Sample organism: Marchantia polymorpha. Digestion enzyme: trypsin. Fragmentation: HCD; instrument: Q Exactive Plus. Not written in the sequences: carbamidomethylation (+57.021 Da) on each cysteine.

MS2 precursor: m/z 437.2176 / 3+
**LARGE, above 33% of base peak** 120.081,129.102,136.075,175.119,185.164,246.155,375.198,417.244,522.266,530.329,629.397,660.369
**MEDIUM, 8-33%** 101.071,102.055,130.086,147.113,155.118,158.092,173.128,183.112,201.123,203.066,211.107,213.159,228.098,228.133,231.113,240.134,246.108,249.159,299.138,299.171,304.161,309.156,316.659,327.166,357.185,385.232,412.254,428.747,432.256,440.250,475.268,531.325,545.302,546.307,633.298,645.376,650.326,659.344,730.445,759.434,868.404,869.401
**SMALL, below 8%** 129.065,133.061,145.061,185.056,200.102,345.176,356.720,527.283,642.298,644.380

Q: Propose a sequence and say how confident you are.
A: EKSLSDQFEAR
Posterior probability: 99%

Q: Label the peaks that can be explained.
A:
imm Q	101.071
a1+	102.055
imm F	120.081
y1-NH3+	158.092
y1+	175.119
b2-H2O+	240.134
y2+	246.155
y5-H2O++	316.659
b3-H2O+	327.166
b3+	345.176
y3-H2O+	357.185
y3+	375.198
b4-H2O+	440.250
y4+	522.266
b5-H2O+	527.283
y5-NH3+	633.298
y5+	650.326

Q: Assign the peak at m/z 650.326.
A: Ion: y5+. m/z: 650.326. Corresponds to the last 5 residues (QFEAR), charge 1+.

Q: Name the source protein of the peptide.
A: Ribosomal protein L19 (AXG93_1062s1260, A0A176W4P0), residues 152 to 162.

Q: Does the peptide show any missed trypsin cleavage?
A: Missed cleavage count: 1; located after K2.

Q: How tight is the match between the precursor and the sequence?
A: Referenced to the computed m/z of 437.2176, the error is 0.0 ppm.